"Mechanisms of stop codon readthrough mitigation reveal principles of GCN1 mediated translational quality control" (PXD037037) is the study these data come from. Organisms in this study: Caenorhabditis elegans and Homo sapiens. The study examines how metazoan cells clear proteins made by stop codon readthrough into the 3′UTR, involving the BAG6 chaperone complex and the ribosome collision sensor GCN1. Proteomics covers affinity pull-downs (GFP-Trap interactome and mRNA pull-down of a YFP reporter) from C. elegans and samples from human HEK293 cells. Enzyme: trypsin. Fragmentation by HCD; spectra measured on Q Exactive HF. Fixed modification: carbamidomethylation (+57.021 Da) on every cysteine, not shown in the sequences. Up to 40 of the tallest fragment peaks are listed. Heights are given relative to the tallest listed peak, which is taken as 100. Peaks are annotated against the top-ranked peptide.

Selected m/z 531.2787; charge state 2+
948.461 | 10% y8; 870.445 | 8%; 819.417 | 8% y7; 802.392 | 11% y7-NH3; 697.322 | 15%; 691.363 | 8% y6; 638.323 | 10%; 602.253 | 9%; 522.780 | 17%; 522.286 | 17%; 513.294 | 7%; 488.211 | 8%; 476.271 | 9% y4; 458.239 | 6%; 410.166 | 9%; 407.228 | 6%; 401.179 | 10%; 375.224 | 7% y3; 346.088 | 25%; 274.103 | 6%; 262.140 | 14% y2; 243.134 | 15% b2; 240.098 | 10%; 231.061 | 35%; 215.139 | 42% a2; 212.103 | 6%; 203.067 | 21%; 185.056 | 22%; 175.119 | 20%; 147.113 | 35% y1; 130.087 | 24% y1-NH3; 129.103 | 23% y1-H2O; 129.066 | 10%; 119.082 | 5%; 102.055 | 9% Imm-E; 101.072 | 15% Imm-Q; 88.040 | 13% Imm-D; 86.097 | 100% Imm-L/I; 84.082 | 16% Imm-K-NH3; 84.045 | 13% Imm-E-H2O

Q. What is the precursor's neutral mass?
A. Subtract 1.00728 from the m/z and multiply the result by 2: 1060.543 Da.

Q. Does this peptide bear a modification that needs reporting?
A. No reportable modification.

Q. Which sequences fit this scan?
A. IEQNTTIDK
Reliability: 99%

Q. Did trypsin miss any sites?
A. No.

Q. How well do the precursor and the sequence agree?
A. The deviation from the calculated m/z of 531.2773 is +2.6 ppm.